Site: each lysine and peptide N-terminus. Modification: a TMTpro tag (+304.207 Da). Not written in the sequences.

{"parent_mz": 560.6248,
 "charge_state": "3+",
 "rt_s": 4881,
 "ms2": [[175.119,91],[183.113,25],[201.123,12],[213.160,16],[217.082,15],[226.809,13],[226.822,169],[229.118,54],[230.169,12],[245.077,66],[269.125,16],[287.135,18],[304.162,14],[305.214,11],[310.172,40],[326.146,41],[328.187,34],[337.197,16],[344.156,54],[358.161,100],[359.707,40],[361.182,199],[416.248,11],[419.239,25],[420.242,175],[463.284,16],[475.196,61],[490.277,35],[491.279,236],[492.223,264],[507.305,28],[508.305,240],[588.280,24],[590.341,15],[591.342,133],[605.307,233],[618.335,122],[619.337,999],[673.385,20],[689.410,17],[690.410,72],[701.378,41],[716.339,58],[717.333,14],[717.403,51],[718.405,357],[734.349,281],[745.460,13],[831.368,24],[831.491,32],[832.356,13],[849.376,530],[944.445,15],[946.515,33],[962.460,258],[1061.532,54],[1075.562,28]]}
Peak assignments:
619.34 → b3
849.38 → y7
718.41 → b4
734.35 → y6
492.22 → y4
962.46 → y8
491.28 → b2
605.31 → y5
361.18 → y3
420.24 → b1
591.34 → a3
358.16 → int LDE
175.12 → y1
690.41 → a4
245.08 → int DE
475.20 → y4-NH3
716.34 → y6-H2O
344.16 → y3-NH3
229.12 → int LD
1061.53 → y9
701.38 → b4-NH3
328.19 → int VLD
946.52 → b6
831.49 → b5
1075.56 → b7
588.28 → y5-NH3
831.37 → y7-H2O
287.14 → y2-NH3
463.28 → a2
213.16 → int VL
944.45 → y8-H2O
217.08 → int DE-CO
304.16 → y2
832.36 → y7-NH3
201.12 → int LD-CO
305.21 → cleaved tag
Hits:
1) DAQVLDELMGER 0.99
Modifications: only the fixed ones | Elemental formula: C64[13C]7H119N17[15N]2O25S | Calculated mass: 1678.8521 Da | Precursor mass error: +0.3 ppm | Share of listed intensity explained: 83% | Cleavages seen: 11 of 11 | Measured neutral mass: 1678.853 Da | Order not shown by the fragments: none

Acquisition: Digestion was done with trypsin. The mass spectrometer used for acquisition was Orbitrap Fusion Lumos.